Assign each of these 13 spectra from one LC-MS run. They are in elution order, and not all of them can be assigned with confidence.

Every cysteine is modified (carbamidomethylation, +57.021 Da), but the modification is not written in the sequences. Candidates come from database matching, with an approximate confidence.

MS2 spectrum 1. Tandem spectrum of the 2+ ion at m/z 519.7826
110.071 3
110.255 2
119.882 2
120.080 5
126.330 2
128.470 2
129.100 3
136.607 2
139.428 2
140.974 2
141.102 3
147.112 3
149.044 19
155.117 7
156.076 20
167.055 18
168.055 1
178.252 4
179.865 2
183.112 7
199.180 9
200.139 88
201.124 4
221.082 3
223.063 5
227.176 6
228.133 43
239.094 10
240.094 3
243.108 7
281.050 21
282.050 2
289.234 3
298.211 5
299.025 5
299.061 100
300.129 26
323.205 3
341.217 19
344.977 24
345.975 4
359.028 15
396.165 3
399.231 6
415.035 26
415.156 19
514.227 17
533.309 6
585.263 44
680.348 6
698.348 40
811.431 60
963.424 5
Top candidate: NILIAVDGSH, 99%
Mods: none; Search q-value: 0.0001; Protein match: Putative universal stress protein SAV1710 (SAV1710, Q99TF3); Observed mass: 1037.551 Da; Peptide ends: one end was not made by the enzyme
Assignments: y1 at 156.076; y2 at 243.108; y3 at 300.129; y4 at 415.156; y5 at 514.227; y6 at 585.263; y7 at 698.348; y8 at 811.431; b2 at 228.133; b3 at 341.217; b3-H2O at 323.205; a2 at 200.139; internal IL-CO at 199.180; internal IL at 227.176; internal LIA at 298.211; Imm-H at 110.071

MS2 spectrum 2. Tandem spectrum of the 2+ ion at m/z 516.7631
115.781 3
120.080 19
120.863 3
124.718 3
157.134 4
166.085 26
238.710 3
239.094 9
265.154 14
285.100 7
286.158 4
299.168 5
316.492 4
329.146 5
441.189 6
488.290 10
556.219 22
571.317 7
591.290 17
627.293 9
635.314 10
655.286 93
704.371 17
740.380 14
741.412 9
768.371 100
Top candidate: M(ox)HGVDVIVF, 98%
Mods: oxidation on M1; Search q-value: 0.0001; Protein match: Acetate kinase (ackA, Q931P6); Observed mass: 1031.512 Da; Peptide ends: one end was not made by the enzyme
Assignments: y1 at 166.085; y2 at 265.154; b2 at 285.100; b4 at 441.189; b5 at 556.219; b6 at 655.286; b7 at 768.371; b6-CH4SO at 591.290; b7-CH4SO at 704.371; a6 at 627.293; Imm-F at 120.080

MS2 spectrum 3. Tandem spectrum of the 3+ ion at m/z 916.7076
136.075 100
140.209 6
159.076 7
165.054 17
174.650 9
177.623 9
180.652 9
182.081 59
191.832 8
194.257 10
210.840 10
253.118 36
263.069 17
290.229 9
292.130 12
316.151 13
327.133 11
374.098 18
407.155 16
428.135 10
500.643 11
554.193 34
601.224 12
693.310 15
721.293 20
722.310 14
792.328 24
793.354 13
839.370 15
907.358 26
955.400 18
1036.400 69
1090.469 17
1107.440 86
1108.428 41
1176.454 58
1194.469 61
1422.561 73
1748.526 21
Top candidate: DAYSFHADEASLDQTYQDM(ox)YQAY, 90%
Mods: oxidation on M19; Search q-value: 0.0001; Protein match: Proline--tRNA ligase (proS, Q99UK9); Observed mass: 2747.101 Da; Peptide ends: one end was not made by the enzyme
Assignments: y1 at 182.081; y2 at 253.118; b6 at 721.293; b7 at 792.328; b8 at 907.358; b9 at 1036.400; b10 at 1107.440; b11 at 1194.469; b11-H2O at 1176.454; a2 at 159.076; internal DM(ox) at 263.069; internal YQ at 292.130; internal SLD at 316.151; internal YQD at 407.155; internal YQDM(ox) at 554.193; Imm-Y at 136.075

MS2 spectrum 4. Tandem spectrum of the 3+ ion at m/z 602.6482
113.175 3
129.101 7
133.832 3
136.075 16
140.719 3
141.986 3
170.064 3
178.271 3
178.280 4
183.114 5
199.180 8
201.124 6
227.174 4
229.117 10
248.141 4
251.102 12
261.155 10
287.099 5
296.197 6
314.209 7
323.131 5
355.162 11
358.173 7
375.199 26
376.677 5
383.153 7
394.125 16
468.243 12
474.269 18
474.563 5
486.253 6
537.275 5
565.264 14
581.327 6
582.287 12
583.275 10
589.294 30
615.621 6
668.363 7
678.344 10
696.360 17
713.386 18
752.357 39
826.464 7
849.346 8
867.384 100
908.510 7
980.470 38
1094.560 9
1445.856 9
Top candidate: IN(deam)NGISLLIDYDVNNK, 90%; or INN(deam)GISLLIDYDVNNK, 5%
Localization is not certain.
Mods: deamidation on N2; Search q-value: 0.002; Observed mass: 1804.923 Da
Assignments for the first candidate: y2 at 261.155; y3 at 375.199; y4 at 474.269; y5 at 589.294; y6 at 752.357; y6++ at 376.677; y7 at 867.384; y8 at 980.470; b2 at 229.117; b7 at 713.386; b8 at 826.464; y1-H2O at 129.101; y3-NH3 at 358.173; b4-NH3 at 383.153; b6-H2O at 582.287; b6-NH3 at 583.275; b7-NH3 at 696.360; a2 at 201.124; internal LL-CO at 199.180; internal LL at 227.174; internal N(deam)NG at 287.099; internal ISL-H2O at 296.197; internal ISL at 314.209; internal DYD at 394.125; Imm-Y at 136.075

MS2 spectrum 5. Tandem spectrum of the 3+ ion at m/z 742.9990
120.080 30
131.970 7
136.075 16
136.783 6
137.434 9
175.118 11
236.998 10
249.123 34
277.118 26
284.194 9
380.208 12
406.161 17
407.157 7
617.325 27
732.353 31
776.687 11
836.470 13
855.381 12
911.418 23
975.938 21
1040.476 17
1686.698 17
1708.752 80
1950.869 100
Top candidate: FEELYNEASQYVDELAER, carrying a sodium ion in place of a proton (+21.982 Da) at an undetermined site, 40%
Observed mass: 2225.975 Da
Assignments: y1 at 175.118; y5 at 617.325; y6 at 732.353; y14 at 1708.752; y15++ at 911.418; y16 at 1950.869; y16++ at 975.938; b2 at 277.118; b3 at 406.161; a2 at 249.123; Imm-F at 120.080; Imm-Y at 136.075

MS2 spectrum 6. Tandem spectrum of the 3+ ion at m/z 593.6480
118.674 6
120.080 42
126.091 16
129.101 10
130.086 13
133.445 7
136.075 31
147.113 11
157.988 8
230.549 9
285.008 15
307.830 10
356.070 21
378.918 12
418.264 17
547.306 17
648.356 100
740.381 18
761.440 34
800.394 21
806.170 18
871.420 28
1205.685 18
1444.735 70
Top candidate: MPISELEAFLTEK(ac)TK, 90%
Mods: acetylation on K13; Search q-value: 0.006; Protein match: Glycine--tRNA ligase (glyQS, P67034); Observed mass: 1777.922 Da
Assignments: y1 at 147.113; y3 at 418.264; y4 at 547.306; y5 at 648.356; y6 at 761.440; b7 at 800.394; b8 at 871.420; y1-H2O at 129.101; y1-NH3 at 130.086; Imm-F at 120.080; Imm-K(ac)-NH3 at 126.091

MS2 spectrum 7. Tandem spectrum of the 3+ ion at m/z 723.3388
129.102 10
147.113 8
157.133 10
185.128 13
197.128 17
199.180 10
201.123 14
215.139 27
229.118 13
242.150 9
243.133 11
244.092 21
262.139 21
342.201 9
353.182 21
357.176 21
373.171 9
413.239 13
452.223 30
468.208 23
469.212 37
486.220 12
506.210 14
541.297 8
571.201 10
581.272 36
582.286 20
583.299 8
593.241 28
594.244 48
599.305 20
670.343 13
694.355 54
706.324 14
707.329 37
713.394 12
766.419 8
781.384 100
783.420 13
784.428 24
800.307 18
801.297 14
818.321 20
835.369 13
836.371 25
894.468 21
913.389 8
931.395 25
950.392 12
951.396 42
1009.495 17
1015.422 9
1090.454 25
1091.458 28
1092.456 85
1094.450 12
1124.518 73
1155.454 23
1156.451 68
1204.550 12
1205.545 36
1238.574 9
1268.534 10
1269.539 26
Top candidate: N(deam)ATDNATELIDDLSLEYNR, 60%; or NATDN(deam)ATELIDDLSLEYNR, 35%
Localization is not certain.
Protein match: ATP synthase gamma chain (atpG, Q99SF4); Observed mass: 2166.995 Da
Assignments for the first candidate: y3 at 452.223; y4 at 581.272; y5 at 694.355; y6 at 781.384; y7 at 894.468; y8 at 1009.495; y9 at 1124.518; b8 at 818.321; b9 at 931.395; b6-NH3 at 571.201; b8-H2O at 800.307; b8-NH3 at 801.297; b9-H2O at 913.389; internal LID at 342.201

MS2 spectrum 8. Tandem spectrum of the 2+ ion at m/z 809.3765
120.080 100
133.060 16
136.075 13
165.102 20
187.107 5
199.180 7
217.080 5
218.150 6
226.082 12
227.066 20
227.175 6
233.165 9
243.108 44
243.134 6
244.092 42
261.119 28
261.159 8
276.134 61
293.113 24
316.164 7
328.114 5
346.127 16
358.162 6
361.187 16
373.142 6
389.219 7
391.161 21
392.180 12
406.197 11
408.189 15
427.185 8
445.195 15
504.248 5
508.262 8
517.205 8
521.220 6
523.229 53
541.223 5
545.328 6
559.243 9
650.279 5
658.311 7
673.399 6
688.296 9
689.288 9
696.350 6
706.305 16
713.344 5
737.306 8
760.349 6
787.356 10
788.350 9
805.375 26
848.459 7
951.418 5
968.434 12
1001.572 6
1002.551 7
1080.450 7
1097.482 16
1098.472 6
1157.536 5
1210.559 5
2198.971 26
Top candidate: FNVSEEVYEIFQN, 99%
Mods: none; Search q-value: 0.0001; Protein match: Transketolase (tkt, P66962); Observed mass: 1616.738 Da; Peptide ends: one end was not made by the enzyme
Assignments: y1 at 133.060; y2 at 261.119; y3 at 408.189; b3 at 361.187; b6 at 706.305; b7 at 805.375; b8 at 968.434; b9 at 1097.482; b10 at 1210.559; y2-H2O at 243.108; y2-NH3 at 244.092; y3-NH3 at 391.161; y4-NH3 at 504.248; b5-H2O at 559.243; b6-H2O at 688.296; b6-NH3 at 689.288; b7-H2O at 787.356; b7-NH3 at 788.350; b8-NH3 at 951.418; b9-NH3 at 1080.450; internal VS at 187.107; internal SE at 217.080; internal IF-CO at 233.165; internal EI at 243.134; internal IF at 261.159; internal FQ at 276.134; internal YE at 293.113; internal SEE-H2O at 328.114; internal SEE at 346.127; internal EEV at 358.162; internal IFQ at 389.219; internal EVY at 392.180; internal YEI at 406.197; internal VSEE at 445.195; internal EEVY at 521.220; Imm-F at 120.080; Imm-Y at 136.075

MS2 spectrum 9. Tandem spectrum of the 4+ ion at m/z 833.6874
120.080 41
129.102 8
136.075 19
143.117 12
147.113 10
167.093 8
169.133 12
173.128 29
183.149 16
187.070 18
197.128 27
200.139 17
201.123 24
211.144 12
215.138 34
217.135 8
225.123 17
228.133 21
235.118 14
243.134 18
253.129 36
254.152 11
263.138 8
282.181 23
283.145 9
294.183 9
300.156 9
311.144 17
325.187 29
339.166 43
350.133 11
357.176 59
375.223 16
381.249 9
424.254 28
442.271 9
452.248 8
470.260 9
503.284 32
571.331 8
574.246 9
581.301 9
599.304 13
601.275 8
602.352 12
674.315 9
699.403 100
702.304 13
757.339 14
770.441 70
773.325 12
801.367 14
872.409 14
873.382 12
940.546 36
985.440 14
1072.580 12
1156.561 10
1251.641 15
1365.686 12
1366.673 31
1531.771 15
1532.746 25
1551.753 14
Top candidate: ELNIEPLAVLDGFGSHGVDPAIM(ox)GIAPVGAVEK, 75%; or ELNIEPLAVLDGFGSHGVDPSIMGIAPVGAVEK, 15%
More than one peptide fits the precursor and some of the fragments.
Observed mass: 3330.720 Da
Assignments for the first candidate: y1 at 147.113; y3 at 375.223; y5 at 503.284; y6 at 602.352; y7 at 699.403; y8 at 770.441; y9++ at 442.271; y10 at 940.546; b2 at 243.134; b3 at 357.176; b4 at 470.260; b5 at 599.304; b27++ at 1365.686; y1-H2O at 129.102; b2-H2O at 225.123; b3-H2O at 339.166; b4-H2O at 452.248; a2 at 215.138; internal PV-CO at 169.133; internal PL-CO at 183.149; internal PV at 197.128; internal LN-CO at 200.139; internal PL at 211.144; internal LN at 228.133; internal PVG at 254.152; internal PLA at 282.181; internal AVE at 300.156; internal APVG at 325.187; internal PLAV at 381.249; internal PVGAV at 424.254; Imm-F at 120.080

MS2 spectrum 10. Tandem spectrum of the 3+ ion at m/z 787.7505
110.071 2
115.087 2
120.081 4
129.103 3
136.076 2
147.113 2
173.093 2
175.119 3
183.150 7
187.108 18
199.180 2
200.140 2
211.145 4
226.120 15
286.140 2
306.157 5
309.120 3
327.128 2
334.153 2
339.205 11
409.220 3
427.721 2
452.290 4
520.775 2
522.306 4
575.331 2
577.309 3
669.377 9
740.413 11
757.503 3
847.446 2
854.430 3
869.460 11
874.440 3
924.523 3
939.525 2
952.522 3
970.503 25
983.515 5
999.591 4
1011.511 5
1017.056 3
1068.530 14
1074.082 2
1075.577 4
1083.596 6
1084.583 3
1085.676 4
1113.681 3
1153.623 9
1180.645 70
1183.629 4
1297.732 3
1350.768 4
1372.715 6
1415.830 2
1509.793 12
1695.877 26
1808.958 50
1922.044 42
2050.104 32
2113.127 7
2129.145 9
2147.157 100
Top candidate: unknown
Observed mass: 2360.230 Da

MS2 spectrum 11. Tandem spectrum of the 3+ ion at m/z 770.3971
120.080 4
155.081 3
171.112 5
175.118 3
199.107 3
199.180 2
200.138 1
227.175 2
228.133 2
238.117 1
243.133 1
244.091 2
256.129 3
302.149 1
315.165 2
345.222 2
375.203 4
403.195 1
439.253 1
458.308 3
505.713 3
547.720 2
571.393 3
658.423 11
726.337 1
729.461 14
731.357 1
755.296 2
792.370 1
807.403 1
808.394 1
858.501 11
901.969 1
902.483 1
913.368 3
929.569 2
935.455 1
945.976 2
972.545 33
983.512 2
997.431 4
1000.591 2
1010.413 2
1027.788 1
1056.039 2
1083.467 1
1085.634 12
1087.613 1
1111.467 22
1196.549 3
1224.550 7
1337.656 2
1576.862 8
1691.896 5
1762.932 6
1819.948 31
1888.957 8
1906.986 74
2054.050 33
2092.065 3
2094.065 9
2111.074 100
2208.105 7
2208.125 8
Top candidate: TPGFSGADLENLLNEASLIAVR, carrying a sodium ion in place of a proton (+21.982 Da) at an undetermined site, 90%
Observed mass: 2308.169 Da
Assignments: y1 at 175.118; y3 at 345.222; y4 at 458.308; y5 at 571.393; y6 at 658.423; y7 at 729.461; y8 at 858.501; y9 at 972.545; y10 at 1085.634; y14 at 1576.862; y15 at 1691.896; y16 at 1762.932; y17 at 1819.948; y18 at 1906.986; y19 at 2054.050; y20 at 2111.074; y20++ at 1056.039; y21 at 2208.125; b2 at 199.107; b3 at 256.129; b4 at 403.195; b10 at 997.431; b11 at 1111.467; b12 at 1224.550; y17-NH3++ at 901.969; y18-H2O at 1888.957; y20-NH3 at 2094.065; b3-H2O at 238.117; a2 at 171.112; a3 at 228.133; a4 at 375.203; a11 at 1083.467; a12 at 1196.549; internal PG at 155.081; internal LL-CO at 199.180; internal LL at 227.175; internal NE at 244.091; internal PGF at 302.149; Imm-F at 120.080

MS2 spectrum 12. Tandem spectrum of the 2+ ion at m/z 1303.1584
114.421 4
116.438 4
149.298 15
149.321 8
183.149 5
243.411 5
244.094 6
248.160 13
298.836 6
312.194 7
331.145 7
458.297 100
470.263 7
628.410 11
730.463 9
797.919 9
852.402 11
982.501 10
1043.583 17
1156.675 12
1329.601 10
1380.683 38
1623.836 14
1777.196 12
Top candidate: GMSTSLSEEDIAEVIAGWTGIPLTK, 60%
Observed mass: 2604.302 Da
Assignments: y2 at 248.160; y4 at 458.297; y6 at 628.410; y10 at 1043.583; y11 at 1156.675; internal PLT at 312.194

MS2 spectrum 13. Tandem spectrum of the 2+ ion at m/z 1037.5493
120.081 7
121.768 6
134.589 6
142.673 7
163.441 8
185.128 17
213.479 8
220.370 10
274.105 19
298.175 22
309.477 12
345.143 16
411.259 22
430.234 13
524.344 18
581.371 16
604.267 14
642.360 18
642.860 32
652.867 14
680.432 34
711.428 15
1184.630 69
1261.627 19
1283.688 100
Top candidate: SPLLLGVGEGFNVIASDALAM, 90%
Mods: none; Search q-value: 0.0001; Protein match: Glutamine--fructose-6-phosphate aminotransferase [isomerizing] (glmS, P64227); Observed mass: 2073.084 Da; Peptide ends: one end was not made by the enzyme
Assignments: b3 at 298.175; b4 at 411.259; b5 at 524.344; b7 at 680.432; b12 at 1184.630; b13 at 1283.688; internal IA at 185.128; internal ASD at 274.105; internal ASDA at 345.143; Imm-F at 120.081

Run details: The sample was obtained from Staphylococcus aureus. The study asks how Staphylococcus aureus maintains population fitness in stationary phase after growth with excess glucose, proposing that acetate-induced protein damage triggers ClpXP-dependent cell death by degrading antioxidant capacity. Proteomes of a clpP mutant and wild type were compared in stationary phase, with three biological replicates per group. 100 µg protein reduced (DTT), alkylated (iodoacetamide), trypsin digested, C18 cleaned; 500 ng on 50 cm PepMap C18 nanoLC, 155 min gradient; Orbitrap Fusion Lumos DDA, HCD, MS1 120k, MS2 30k. Digestion of the proteins employed trypsin. Instrument | Orbitrap Fusion Lumos.